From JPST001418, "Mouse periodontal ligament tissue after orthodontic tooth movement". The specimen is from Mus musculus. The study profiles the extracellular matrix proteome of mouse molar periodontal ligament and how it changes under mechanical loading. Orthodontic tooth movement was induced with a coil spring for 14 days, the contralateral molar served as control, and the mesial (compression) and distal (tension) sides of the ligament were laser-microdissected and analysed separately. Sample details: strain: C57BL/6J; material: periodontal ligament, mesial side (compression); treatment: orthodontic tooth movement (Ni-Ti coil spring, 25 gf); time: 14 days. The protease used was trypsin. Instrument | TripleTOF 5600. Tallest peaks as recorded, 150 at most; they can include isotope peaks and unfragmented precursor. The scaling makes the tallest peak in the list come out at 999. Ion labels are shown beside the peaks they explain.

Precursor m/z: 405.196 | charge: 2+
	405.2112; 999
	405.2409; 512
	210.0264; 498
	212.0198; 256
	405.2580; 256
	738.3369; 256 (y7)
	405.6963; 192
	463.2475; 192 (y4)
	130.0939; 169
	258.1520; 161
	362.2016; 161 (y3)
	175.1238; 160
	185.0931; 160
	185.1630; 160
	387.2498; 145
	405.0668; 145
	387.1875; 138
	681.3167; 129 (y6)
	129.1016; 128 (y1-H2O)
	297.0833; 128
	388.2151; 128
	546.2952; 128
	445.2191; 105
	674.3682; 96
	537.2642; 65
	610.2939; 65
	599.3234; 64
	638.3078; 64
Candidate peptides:
- AGAM[Oxidation]TSQK: 0.99
Chemical formula: C31H56N10O13S | Bonds covered: 4 of 7